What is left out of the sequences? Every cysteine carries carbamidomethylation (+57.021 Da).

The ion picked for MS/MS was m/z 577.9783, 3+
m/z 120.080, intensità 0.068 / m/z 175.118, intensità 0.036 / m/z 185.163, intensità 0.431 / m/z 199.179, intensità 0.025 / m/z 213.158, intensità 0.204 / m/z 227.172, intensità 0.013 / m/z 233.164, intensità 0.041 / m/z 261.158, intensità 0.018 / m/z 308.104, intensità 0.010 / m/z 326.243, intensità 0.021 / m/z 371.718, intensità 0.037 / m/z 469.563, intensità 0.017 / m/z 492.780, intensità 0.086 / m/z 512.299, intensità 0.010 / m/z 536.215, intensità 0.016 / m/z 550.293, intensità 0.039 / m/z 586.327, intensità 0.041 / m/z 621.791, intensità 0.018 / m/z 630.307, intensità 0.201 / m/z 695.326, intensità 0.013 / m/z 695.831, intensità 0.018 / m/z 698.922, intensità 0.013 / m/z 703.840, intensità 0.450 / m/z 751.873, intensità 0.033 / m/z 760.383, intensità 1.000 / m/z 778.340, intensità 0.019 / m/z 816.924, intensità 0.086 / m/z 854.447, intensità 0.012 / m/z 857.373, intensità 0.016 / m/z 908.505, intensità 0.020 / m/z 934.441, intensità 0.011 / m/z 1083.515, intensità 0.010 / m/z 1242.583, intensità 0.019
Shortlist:
1. VILFCDIERPLSNR (0.99)
Mods: only the fixed ones | Monoisotopic mass: 1730.9138 Da | Intensity explained: 97% | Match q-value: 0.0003 | Neutral mass: 1730.913 Da | Stretches of unproven order: I7-E8, P10-N13
Labelled peaks:
y1	175.118
y5	586.327
y6++	371.718
y8++	492.780
y9++	550.293
y10++	630.307
y11++	703.840
y11+++	469.563
y12++	760.383
y13++	816.924
b2	213.158
b3	326.243
y7-NH3	854.447
y10-NH3	1242.583
y10-NH3++	621.791
y11-NH3++	695.326
y12-NH3++	751.873
a2	185.163
internal-IL-CO	199.179
internal-IL	227.172
internal-LF-CO	233.164
internal-LF	261.158
internal-FC	308.104
internal-LFCD	536.215
imm F	120.080
y11-NH3++ isotope	695.831

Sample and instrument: Enzyme used for proteolysis: trypsin. Acquired on Orbitrap Exploris 480 with HCD.